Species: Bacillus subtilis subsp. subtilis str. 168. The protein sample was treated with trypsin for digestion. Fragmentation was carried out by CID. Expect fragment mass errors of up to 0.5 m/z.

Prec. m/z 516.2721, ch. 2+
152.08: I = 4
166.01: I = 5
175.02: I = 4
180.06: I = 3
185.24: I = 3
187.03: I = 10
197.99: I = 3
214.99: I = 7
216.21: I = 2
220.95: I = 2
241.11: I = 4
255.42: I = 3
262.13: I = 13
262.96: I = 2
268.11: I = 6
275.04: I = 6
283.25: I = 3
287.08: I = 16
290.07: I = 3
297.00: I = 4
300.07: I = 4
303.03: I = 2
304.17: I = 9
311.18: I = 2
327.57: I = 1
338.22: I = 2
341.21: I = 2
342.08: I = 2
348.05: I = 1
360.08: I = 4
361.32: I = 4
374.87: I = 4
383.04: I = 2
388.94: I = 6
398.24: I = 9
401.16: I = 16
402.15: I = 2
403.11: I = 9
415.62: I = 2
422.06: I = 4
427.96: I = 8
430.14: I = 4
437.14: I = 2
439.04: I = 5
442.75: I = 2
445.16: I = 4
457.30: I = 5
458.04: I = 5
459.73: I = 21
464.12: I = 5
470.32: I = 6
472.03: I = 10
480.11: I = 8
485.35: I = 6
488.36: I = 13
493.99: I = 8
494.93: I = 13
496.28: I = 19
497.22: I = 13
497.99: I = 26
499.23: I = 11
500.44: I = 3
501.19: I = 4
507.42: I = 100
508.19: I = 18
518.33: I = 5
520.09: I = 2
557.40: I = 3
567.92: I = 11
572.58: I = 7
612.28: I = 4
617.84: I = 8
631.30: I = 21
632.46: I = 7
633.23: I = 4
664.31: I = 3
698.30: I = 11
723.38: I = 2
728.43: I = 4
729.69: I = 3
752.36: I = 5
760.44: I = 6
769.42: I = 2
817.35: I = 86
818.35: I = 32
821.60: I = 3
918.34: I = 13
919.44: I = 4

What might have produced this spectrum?
#1 LTGELDVER	confident

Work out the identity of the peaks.
175.02  y_1 +R
304.17  y_2 +E
403.11  y_3 +V
631.30  y_5 +LD
817.35  y_7 +GE
918.34  y_8 +T
459.73  y_8^2+
401.16  b_4
728.43  b_7 +LDV
287.08  y_2-17
501.19  y_4-17
496.28  b_5-18
187.03  a_2
507.42  parent-18^2+
402.15  b_4 M+1
632.46  y_5 M+1
818.35  y_7 M+1
919.44  y_8 M+1

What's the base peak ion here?
m/z 507.42 is identified as parent-18^2+, representing the whole peptide after loss of water.